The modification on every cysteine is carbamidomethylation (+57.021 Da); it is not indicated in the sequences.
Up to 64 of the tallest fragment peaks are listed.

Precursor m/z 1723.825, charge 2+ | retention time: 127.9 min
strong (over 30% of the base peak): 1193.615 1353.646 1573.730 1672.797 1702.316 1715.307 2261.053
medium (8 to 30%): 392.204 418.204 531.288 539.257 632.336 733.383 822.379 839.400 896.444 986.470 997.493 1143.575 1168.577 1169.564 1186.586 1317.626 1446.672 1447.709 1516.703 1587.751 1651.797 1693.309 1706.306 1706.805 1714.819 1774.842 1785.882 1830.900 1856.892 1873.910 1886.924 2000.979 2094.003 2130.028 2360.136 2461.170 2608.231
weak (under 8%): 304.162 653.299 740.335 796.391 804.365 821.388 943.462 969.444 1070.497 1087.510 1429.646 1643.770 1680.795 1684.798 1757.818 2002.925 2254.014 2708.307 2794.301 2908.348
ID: [+43.0058]-TKHENSVFTVMENTLVGYCPVTYTTLNER - probable, 85% or TK[+43.0058]HENSVFTVMENTLVGYCPVTYTTLNER - unlikely, 5%
The site of the modification is ambiguous.
PTMs: carbamylation on the N-terminus | Formula: C149H232N40O50S2 | Intensity explained: 81% | Cleavages seen: 25 of 28 | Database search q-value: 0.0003 | Taxon: Nematostella vectensis | Order not shown by the fragments: H3-E4, P20-V21, E28-R29
Explained peaks for the first candidate: y2 304.162; y3 418.204; y4 531.288; y5 632.336; y6 733.383; y7 896.444; y8 997.493; y10 1193.615; y11 1353.646; y12 1516.703; y13 1573.730; y14 1672.797; y15 1785.882; y16 1886.924; y17 2000.979; y18 2130.028; y19 2261.053; y20 2360.136; y21 2461.170; y22 2608.231; y27(2+) 1587.751; y28(2+) 1651.797; b4 539.257; b5 653.299; b6 740.335; b7 839.400; b8 986.470; b9 1087.510; b10 1186.586; b11 1317.626; b12 1446.672; b15 1774.842; b16 1873.910; b18 2094.003; b19 2254.014; b3-18 392.204; b7-18 821.388; b7-17 822.379; b8-17 969.444; b9-17 1070.497; b10-18 1168.577; b10-17 1169.564; b12-17 1429.646; b15-17 1757.818; b16-17 1856.892; prec-18(2+) 1714.819; prec-17(2+) 1715.307

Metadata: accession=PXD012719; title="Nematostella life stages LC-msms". Sample from Nematostella vectensis. The protease used was trypsin. Mass spectrometer Q Exactive, fragmentation HCD.